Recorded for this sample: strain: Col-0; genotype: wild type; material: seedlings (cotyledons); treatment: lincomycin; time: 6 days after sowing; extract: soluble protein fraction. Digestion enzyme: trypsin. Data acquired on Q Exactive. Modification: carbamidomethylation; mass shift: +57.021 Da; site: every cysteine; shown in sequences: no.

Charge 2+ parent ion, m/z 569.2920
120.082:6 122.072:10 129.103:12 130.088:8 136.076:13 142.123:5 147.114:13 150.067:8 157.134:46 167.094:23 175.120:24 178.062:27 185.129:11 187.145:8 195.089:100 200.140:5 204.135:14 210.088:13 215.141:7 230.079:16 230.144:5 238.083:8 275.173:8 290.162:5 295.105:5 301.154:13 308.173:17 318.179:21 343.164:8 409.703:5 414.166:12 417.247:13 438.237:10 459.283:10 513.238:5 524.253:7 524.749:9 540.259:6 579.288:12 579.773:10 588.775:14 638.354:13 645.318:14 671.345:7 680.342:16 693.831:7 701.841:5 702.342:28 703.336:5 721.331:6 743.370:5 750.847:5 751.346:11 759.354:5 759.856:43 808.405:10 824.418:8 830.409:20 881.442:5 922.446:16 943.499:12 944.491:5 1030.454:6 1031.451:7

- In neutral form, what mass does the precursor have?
  The value is 1136.569 Da, the product of (m/z − 1.00728) and 2.

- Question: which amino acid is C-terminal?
  K, lysine.

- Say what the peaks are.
  195.089 b2, 167.094 a2, 318.179 y3, 830.409 y7, 308.173 b3, 204.135 y2, 136.076 Y immonium, 417.247 y4, 147.114 y1, 301.154 y3-NH3, 129.103 y1-H2O, 414.166 int. SYY, 943.499 y8, 130.088 y1-NH3, 721.331 b6, 540.259 b5-H2O, 743.370 y6, 290.162 b3-H2O, 513.238 int. SYYV

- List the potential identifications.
  GHISYYVNGK
Posterior probability: 99%
Also possible: none in contention

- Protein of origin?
  Hydroxyacylglutathione hydrolase cytoplasmic (GLX2-2, O24496), residues 115 to 124.

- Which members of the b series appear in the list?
  b2, b3 and b6.

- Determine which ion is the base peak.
  m/z 195.089 is assigned as b2, that is, the first 2 residues (GH), charge 1+.